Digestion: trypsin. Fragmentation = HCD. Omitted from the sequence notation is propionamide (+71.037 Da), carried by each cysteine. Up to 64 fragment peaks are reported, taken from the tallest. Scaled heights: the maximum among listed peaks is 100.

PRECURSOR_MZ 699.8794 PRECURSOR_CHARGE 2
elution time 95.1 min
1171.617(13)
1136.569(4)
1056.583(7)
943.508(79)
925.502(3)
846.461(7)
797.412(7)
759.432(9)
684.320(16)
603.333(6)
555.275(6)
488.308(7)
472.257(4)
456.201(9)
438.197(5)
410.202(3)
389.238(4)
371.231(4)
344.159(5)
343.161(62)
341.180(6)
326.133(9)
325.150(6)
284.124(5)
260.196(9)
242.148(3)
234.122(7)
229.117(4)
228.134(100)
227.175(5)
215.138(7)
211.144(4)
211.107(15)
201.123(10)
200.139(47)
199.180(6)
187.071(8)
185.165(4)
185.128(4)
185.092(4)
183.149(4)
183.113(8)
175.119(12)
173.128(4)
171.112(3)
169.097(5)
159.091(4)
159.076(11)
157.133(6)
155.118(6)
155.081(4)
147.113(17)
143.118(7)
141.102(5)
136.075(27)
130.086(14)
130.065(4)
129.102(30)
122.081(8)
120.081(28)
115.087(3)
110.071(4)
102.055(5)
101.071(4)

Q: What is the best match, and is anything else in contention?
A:
#1 NLDIPSGVDVEIK - secure

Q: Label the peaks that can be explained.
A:
- y1, 147.113
- y2, 260.196
- y3, 389.238
- y4, 488.308
- y5, 603.333
- y8, 846.461
- y9, 943.508
- y9²⁺, 472.257
- y10, 1056.583
- y11, 1171.617
- b2, 228.134
- b3, 343.161
- y1-H2O, 129.102
- y1-NH3, 130.086
- y3-H2O, 371.231
- y9-H2O, 925.502
- b2-NH3, 211.107
- b3-H2O, 325.150
- b3-NH3, 326.133
- a2, 200.139
- internal IP-CO, 183.149
- internal PS, 185.092
- internal LD-CO, 201.123
- internal IP, 211.144
- internal LD, 229.117
- internal PSGV, 341.180
- internal PSGVDV, 555.275
- imm E, 102.055